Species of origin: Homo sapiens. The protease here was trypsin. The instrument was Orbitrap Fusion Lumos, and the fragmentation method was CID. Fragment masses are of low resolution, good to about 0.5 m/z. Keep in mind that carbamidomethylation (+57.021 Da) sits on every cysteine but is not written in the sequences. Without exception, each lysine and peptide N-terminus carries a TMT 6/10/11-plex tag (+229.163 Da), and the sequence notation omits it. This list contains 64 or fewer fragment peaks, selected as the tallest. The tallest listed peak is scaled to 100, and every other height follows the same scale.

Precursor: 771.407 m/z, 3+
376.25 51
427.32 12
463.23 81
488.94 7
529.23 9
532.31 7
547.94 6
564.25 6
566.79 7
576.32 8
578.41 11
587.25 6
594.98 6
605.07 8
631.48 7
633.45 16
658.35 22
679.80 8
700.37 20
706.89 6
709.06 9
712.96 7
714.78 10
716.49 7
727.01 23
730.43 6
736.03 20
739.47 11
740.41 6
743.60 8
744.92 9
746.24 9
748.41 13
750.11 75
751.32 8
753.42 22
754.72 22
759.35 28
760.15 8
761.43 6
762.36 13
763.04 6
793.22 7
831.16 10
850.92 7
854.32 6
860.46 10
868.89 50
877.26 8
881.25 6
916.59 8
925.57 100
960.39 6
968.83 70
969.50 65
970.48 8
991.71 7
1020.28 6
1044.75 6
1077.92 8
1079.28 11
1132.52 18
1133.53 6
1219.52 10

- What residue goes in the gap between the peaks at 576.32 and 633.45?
  They sit 57.13 apart, and that matches glycine (G) (residue mass 57.02).

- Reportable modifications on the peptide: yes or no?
  None.

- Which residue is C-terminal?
  Lysine, i.e. K.

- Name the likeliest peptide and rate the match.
  WLEPTIYSSEEDGLSK
Reliability: very strong
Alternative assignments: -

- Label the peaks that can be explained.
  y1+ = 376.25, y2+ = 463.23, y3+ = 576.32, y4+ = 633.45, y5+ = 748.41, b2+ = 529.23, b3+ = 658.35, b6+ = 969.50, b7+ = 1132.52, b8+ = 1219.52, b13++ = 868.89, b14++ = 925.57, b15++ = 968.83, y5-H2O+ = 730.43, b6+ isotope = 970.48, b7+ isotope = 1133.53

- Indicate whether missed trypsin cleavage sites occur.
  No missed cleavages.